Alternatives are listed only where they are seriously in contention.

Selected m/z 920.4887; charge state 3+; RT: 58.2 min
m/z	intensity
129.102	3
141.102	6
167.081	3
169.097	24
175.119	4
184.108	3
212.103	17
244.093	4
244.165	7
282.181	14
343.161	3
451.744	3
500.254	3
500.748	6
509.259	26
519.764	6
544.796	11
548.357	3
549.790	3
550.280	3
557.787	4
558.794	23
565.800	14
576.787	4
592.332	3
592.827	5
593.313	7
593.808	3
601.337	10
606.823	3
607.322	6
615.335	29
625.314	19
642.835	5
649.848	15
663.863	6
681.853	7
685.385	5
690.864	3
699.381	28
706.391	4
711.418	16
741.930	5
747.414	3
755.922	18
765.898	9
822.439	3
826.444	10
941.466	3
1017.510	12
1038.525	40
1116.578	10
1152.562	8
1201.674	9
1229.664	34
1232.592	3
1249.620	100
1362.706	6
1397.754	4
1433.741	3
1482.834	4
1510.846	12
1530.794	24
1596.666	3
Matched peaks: y(10) (1249.620), y(8) (1038.525), b(10) (1229.664), b(10)++ (615.335), b(12)++ (699.381), b(8)++ (509.259), y(13) (1530.794), int. PA (169.097), b(9)++ (558.794), y(10)++ (625.314), b(13)++ (755.922), int. PN (212.103), y(5) (711.418), int. LPA (282.181), b(8) (1017.510), b(13) (1510.846), b(9) (1116.578), y(6) (826.444), y(13)++ (765.898), a(10) (1201.674), y(9) (1152.562), y(11)++ (681.853), y(11) (1362.706), y(8)++ (519.764), b(11)++ (663.863), b(8)-NH3++ (500.748), int. PA-CO (141.102), a(13) (1482.834), y(1) (175.119), int. EN (244.093), y(9)++ (576.787), b(12) (1397.754), y(14)++ (822.439), int. ENV (343.161), y(7) (941.466), y(4) (548.357), b(10)-NH3++ (606.823), b(9)-NH3++ (550.280), b(7)++ (451.744), b(9)-H2O++ (549.790), int. PN-CO (184.108), y(12) (1433.741), b(13)-NH3++ (747.414), y(10)-NH3 (1232.592), b(12)-NH3++ (690.864), b(8)-H2O++ (500.254)
Sequences that fit: {"KFRENVQDVLPALPNPDDYFLLR": "99%"}
PTMs: none
Matched intensity: 84%
Order not shown by the fragments: K1-Q7, F20-L22

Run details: The sample is from Homo sapiens. Note that fragmentation was by HCD.